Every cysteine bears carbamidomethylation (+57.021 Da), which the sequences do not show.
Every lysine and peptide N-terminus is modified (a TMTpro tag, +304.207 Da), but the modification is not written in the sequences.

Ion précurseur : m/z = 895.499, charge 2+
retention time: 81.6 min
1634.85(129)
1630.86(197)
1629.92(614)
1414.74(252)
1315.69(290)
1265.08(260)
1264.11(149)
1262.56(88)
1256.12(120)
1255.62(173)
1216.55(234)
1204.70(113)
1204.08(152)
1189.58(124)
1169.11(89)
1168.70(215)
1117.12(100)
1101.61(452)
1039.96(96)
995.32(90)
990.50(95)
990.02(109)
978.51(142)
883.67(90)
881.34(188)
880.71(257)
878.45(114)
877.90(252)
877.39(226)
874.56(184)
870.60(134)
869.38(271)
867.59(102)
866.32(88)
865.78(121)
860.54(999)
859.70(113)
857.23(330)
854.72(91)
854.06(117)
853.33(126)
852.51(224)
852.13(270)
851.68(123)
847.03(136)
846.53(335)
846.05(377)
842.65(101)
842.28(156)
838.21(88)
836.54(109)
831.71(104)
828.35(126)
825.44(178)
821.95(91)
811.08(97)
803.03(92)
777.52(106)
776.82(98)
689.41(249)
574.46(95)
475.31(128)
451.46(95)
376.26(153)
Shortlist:
- AVVDCVGALAAGNLR - 80%
- something else - 20%
Neutral mass: 1788.983 Da
Assigned peaks: y11 = 1101.61, y12 = 1216.55, y13 = 1315.69, y14 = 1414.74, b1 = 376.26, b2 = 475.31, b3 = 574.46, b4 = 689.41, b9 = 1189.58, y9-NH3 = 825.44

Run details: The origin of the sample is Streptomyces formicae. The sample: material: whole-cell biomass; medium: SFM agar; time: 5 days growth. Proteolytic enzyme: trypsin. Instrument: Orbitrap Eclipse; fragmentation: CID. Fragment tolerance: 0.5 m/z.